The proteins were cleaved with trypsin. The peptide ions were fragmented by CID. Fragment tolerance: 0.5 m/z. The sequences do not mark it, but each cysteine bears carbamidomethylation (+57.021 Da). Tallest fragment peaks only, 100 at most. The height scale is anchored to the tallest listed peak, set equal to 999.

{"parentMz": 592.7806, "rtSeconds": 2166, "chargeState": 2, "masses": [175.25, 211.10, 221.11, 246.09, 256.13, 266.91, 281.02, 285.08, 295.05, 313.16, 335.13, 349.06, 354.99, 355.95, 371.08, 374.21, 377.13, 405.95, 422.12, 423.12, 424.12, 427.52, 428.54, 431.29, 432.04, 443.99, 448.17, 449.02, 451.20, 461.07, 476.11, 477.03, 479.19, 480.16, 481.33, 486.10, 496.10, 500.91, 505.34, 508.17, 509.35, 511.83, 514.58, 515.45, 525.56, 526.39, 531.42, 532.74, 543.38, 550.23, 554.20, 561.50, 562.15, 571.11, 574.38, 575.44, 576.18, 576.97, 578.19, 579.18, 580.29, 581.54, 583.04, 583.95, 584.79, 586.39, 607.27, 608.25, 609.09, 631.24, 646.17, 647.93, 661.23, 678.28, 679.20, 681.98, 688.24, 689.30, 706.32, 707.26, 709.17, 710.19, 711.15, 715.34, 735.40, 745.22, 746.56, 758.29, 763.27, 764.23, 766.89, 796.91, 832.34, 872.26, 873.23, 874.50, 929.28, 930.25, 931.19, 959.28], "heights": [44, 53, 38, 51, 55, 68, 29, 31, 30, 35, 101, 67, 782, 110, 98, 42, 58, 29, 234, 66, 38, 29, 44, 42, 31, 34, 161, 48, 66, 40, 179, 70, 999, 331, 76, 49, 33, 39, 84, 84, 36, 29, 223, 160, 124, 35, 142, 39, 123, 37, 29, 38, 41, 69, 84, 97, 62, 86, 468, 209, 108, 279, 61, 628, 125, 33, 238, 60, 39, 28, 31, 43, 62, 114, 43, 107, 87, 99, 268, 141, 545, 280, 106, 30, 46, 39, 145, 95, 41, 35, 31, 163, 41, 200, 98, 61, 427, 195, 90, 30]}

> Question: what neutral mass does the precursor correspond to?
It comes to 1183.547 Da, via (m/z − 1.00728) × 2.

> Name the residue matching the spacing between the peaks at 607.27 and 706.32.
Gap of 99.05 observed, consistent with residue mass 99.07 for valine (V).

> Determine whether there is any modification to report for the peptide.
No reportable modification.

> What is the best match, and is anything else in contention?
#1 VGVGYMVGSCR (99%)

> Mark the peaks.
b3 (256.13) | a4 (285.08) | b4-H2O (295.05) | b4 (313.16) | y2 (335.13) | y6^2 (354.99) | y3 (422.12) | y3 M+1 (423.12) | a5 (448.17) | y4-H2O (461.07) | b5 (476.11) | b5 M+1 (477.03) | y4 (479.19) | y4 M+1 (480.16) | y10^2 (543.38) | y5 (578.19) | y5 M+1 (579.18) | p-H2O^2 (583.95) | b6 (607.27) | b6 M+1 (608.25) | a7 (678.28) | b7-H2O (688.24) | b7 (706.32) | b7 M+1 (707.26) | y6 (709.17) | y6 M+1 (710.19) | b8-H2O (745.22) | b8 (763.27) | b9-H2O (832.34) | y7 (872.26) | y7 M+1 (873.23) | y8 (929.28) | y8 M+1 (930.25)

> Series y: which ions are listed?
y2, y3, y4, y5, y6, y7, y8 and y10.